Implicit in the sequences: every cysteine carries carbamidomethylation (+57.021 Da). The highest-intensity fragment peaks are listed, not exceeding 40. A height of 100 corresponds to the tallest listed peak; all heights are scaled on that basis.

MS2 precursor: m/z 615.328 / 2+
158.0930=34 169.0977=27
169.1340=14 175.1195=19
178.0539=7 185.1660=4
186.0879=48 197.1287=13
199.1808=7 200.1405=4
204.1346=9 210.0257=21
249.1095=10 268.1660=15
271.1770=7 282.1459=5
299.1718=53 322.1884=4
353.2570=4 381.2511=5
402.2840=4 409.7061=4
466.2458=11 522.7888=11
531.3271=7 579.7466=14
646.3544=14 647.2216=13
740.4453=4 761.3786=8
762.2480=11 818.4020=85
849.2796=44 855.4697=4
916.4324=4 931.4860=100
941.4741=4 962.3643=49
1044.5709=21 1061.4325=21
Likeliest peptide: NAIIGDDEVKR, probability 0.99
PTMs: none
Chemical formula: C51H88N16O19
Intensity explained: 58%
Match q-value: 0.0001
Protein: NAD(P)-binding domain-containing protein (CHLRE_06g274650v5, A0A2K3DNJ3)
Protein positions: 445-455
Taxon: Chlamydomonas reinhardtii
Stretches of unproven order: N1-A2, V9-K10
Peak labels: y1 (175.1195), y3 (402.2840), y4 (531.3271), y5 (646.3544), y6 (761.3786), y7 (818.4020), y7^2 (409.7061), y8 (931.4860), y8^2 (466.2458), y9 (1044.5709), y9^2 (522.7888), b2 (186.0879), b3 (299.1718), b3-NH3 (282.1459), a2 (158.0930), a3 (271.1770)

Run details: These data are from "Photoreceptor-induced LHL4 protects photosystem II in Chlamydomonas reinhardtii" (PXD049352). The sample was sourced from Chlamydomonas reinhardtii. Proteolysis was carried out with trypsin. Acquisition instrument: Orbitrap Exploris 480.